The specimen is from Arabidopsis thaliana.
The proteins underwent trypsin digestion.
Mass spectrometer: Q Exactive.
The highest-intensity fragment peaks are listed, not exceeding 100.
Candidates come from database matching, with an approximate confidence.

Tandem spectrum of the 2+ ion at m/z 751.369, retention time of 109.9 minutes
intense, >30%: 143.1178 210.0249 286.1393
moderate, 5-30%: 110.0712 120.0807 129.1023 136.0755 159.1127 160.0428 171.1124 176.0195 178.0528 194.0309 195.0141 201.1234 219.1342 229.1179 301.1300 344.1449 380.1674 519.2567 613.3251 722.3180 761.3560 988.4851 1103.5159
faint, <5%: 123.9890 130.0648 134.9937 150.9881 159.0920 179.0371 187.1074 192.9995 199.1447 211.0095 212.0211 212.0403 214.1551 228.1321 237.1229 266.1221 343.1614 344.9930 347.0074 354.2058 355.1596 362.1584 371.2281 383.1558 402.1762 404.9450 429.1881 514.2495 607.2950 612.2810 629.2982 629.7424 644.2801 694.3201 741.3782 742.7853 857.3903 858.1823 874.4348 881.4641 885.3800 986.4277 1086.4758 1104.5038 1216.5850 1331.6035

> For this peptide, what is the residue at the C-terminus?
Valine (V).

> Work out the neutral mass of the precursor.
The neutral mass is 1500.723 Da, from (m/z − 1.00728) × 2.

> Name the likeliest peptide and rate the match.
GLDIDNLNQHYTV (prob. 0.99)

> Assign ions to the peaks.
  110.0712 imm(H)
  136.0755 imm(Y)
  143.1178 a2
  171.1124 b2
  201.1234 y2-H2O
  219.1342 y2
  286.1393 b3
  343.1614 internal-IDN
  344.1449 internal-DID
  380.1674 internal-NQH
  402.1762 internal-HYT
  429.1881 internal-QHY
  514.2495 b5
  519.2567 y4
  629.2982 y5-H2O
  741.3782 b7
  761.3560 y6
  874.4348 y7
  988.4851 y8
  1086.4758 y9-NH3
  1103.5159 y9
  1216.5850 y10
  1331.6035 y11

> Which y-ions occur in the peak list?
y2, y4, y6, y7, y8, y9, y10 and y11.

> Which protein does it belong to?
ATPase 6, plasma membrane-type (AHA6, Q9SH76), residues 937 to 949 (not unique: other genes encoding it, 4).

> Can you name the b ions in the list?
b2, b3, b5 and b7.